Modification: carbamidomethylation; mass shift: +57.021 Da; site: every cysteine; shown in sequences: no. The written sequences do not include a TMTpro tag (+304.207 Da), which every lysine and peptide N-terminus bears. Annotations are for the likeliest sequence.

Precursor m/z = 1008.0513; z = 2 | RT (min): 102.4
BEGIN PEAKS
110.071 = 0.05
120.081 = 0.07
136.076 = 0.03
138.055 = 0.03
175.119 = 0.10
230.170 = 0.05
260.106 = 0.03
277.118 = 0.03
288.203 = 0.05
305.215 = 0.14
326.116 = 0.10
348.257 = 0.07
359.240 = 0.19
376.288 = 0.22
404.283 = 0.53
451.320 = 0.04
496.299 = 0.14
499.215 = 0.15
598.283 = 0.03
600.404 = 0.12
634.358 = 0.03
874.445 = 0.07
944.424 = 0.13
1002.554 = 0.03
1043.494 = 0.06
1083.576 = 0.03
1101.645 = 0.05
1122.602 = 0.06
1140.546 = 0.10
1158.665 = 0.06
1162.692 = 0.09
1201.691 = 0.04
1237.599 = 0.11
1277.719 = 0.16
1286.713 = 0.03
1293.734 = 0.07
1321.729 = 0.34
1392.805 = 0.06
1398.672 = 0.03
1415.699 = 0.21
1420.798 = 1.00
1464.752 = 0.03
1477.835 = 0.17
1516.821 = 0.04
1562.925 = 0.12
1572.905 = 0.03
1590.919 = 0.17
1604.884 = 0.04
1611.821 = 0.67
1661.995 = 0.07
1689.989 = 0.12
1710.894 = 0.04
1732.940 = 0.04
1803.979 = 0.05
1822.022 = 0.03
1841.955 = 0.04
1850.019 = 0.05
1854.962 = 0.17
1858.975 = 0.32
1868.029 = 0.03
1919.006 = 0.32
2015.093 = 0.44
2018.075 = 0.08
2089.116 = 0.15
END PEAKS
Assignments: {"326.116": "y2", "1415.699": "y12", "1611.821": "y14", "404.283": "b1", "600.404": "b3", "1162.692": "b8", "1277.719": "b9", "1477.835": "b11", "1590.919": "b12", "1689.989": "b13", "1850.019": "b14", "1398.672": "y12-NH3", "1572.905": "b12-H2O", "376.288": "a1", "1562.925": "a12", "1661.995": "a13", "1822.022": "a14", "2015.093": "p", "120.081": "F immonium", "305.215": "intact tag"}
Proposed sequence: VPVPPRPDDLSIVCF
Confidence: high
PTMs: only the fixed ones | Monoisotopic mass: 2014.0882 Da | Error: -0.1 ppm | Explained intensity: 43% | Backbone bonds with an ion: 8 of 14 | Source protein: Long-chain-fatty-acid--CoA ligase 6 (Acsl6, P33124) | Taxon: Rattus norvegicus | Precursor neutral mass: 2014.088 Da | Cleavage: one end was not made by the enzyme

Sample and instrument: The analysed material came from Rattus norvegicus. The protein sample was treated with trypsin for digestion. Mass spectrometer used: Q Exactive HF.